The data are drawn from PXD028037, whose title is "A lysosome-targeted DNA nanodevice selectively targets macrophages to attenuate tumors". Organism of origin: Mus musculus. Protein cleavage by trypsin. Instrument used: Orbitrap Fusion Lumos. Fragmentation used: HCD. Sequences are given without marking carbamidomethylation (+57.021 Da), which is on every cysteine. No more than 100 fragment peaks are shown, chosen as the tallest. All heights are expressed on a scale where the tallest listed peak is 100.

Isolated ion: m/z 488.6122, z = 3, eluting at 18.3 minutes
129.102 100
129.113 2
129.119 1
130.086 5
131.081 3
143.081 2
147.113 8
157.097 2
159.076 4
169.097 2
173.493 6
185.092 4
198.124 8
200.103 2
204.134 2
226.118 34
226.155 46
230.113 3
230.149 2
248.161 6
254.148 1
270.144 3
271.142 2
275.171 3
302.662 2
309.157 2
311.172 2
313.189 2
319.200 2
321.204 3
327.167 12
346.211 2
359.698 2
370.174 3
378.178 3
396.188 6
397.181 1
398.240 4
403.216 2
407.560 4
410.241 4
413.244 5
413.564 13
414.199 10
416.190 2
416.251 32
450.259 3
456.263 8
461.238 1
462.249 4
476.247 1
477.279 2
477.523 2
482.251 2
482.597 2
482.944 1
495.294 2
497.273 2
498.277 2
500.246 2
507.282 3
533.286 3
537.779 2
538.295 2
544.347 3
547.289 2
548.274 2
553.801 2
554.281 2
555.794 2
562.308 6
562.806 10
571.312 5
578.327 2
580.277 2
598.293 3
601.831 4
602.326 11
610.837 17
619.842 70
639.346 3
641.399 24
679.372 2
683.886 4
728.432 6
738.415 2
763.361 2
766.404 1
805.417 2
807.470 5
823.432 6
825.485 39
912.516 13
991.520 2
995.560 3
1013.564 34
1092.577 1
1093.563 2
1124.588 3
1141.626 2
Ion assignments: 538.295 = y4, 327.167 = y5++, 823.432 = y7, 641.399 = b6, 321.204 = b6++, 805.417 = y7-H2O, 403.216 = y7-H2O++, 129.113 = imm. R
Sequence: KVGDKILGDLSYR (prob. 75%)
Precursor neutral mass: 1462.815 Da